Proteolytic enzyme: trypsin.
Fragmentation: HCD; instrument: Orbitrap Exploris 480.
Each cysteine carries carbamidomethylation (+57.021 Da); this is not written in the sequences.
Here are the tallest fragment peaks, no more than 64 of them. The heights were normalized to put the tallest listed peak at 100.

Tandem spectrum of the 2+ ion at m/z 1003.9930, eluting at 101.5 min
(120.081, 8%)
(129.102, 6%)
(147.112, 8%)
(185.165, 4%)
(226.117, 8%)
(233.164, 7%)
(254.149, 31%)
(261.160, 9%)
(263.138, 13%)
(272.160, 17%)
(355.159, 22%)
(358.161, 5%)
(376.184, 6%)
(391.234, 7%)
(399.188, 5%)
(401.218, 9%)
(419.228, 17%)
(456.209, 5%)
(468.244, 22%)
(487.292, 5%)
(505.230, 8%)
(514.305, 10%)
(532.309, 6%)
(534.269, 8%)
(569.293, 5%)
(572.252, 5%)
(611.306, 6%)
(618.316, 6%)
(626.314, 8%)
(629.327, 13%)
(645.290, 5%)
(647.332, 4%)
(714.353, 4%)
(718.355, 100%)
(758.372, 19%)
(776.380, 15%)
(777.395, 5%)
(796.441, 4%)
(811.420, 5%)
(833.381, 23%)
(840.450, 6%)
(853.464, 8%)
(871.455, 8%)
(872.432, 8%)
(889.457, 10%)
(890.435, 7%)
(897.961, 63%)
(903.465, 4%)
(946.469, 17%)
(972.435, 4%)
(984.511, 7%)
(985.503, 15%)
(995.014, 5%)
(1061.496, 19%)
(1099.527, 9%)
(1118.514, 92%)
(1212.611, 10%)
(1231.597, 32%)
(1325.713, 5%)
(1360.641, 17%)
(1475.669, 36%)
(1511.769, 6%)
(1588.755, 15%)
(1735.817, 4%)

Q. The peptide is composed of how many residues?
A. Residues: 18.

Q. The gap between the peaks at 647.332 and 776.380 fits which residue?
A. A residue mass of 129.043, that of glutamate (E), matches the observed gap of 129.048.

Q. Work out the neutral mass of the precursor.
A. 2005.971 Da, which is the difference m/z − 1.00728 multiplied by 2.

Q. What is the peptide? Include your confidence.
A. GTIFLDEIGDLDPSCQVK
ID confidence: very strong
Next best: none close

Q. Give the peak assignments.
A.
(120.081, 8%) immonium F
(129.102, 6%) y1-H2O
(147.112, 8%) y1
(185.165, 4%) n/a
(226.117, 8%) n/a
(233.164, 7%) internal IF-CO
(254.149, 31%) b3-H2O
(261.160, 9%) internal IF
(263.138, 13%) n/a
(272.160, 17%) b3
(355.159, 22%) n/a
(358.161, 5%) internal LDE
(376.184, 6%) internal FLD
(391.234, 7%) a4
(399.188, 5%) n/a
(401.218, 9%) b4-H2O
(419.228, 17%) b4
(456.209, 5%) n/a
(468.244, 22%) n/a
(487.292, 5%) n/a
(505.230, 8%) internal FLDE
(514.305, 10%) b5-H2O
(532.309, 6%) b5
(534.269, 8%) y4
(569.293, 5%) n/a
(572.252, 5%) internal PSCQV
(611.306, 6%) n/a
(618.316, 6%) n/a
(626.314, 8%) n/a
(629.327, 13%) b6-H2O
(645.290, 5%) n/a
(647.332, 4%) b6
(714.353, 4%) n/a
(718.355, 100%) y6
(758.372, 19%) b7-H2O
(776.380, 15%) b7
(777.395, 5%) n/a
(796.441, 4%) n/a
(811.420, 5%) n/a
(833.381, 23%) y7
(840.450, 6%) n/a
(853.464, 8%) n/a
(871.455, 8%) b8-H2O
(872.432, 8%) n/a
(889.457, 10%) b8
(890.435, 7%) n/a
(897.961, 63%) n/a
(903.465, 4%) n/a
(946.469, 17%) y8
(972.435, 4%) n/a
(984.511, 7%) n/a
(985.503, 15%) n/a
(995.014, 5%) n/a
(1061.496, 19%) n/a
(1099.527, 9%) n/a
(1118.514, 92%) y10
(1212.611, 10%) n/a
(1231.597, 32%) y11
(1325.713, 5%) n/a
(1360.641, 17%) y12
(1475.669, 36%) y13
(1511.769, 6%) n/a
(1588.755, 15%) y14
(1735.817, 4%) y15